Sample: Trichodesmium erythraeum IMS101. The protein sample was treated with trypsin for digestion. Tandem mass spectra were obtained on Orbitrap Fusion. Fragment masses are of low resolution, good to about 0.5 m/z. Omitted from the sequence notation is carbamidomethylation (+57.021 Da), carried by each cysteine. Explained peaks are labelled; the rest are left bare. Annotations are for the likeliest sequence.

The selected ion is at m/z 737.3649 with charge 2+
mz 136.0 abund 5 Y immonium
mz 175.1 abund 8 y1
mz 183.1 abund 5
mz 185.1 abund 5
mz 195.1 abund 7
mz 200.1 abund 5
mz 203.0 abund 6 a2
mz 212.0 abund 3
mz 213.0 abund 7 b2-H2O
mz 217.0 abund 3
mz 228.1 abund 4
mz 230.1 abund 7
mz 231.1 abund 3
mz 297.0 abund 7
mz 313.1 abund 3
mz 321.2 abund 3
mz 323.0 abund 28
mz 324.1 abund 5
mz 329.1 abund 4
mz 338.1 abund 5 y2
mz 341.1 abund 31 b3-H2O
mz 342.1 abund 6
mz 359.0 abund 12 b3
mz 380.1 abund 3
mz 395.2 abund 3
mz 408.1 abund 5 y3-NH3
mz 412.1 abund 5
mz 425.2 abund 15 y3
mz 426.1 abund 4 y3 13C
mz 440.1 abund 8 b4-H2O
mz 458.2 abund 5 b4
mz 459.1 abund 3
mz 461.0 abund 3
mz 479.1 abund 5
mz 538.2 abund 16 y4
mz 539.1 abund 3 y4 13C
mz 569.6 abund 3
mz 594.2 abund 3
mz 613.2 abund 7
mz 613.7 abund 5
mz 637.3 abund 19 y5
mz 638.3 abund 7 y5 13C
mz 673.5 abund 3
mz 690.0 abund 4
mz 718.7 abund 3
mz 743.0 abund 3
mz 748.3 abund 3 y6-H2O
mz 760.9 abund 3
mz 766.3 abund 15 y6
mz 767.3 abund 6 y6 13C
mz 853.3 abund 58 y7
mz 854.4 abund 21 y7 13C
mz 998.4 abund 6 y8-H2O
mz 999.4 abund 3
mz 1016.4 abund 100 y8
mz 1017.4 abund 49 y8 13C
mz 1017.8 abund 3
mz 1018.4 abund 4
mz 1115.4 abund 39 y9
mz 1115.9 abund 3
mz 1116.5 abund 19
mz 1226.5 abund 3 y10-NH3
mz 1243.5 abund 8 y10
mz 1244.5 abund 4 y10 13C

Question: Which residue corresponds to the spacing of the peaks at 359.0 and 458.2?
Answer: Measured gap 99.2 versus residue mass 99.1: a match to valine (V).

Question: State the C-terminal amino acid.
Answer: Arginine (R).

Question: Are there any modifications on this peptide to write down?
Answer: No, there is none to report.

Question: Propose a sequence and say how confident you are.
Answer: ETQVYSEVISYR (confidence 99%)

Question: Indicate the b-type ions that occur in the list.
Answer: b3 and b4.

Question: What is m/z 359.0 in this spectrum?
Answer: m/z 359.0 represents b3, namely the first 3 residues (ETQ), charge 1+.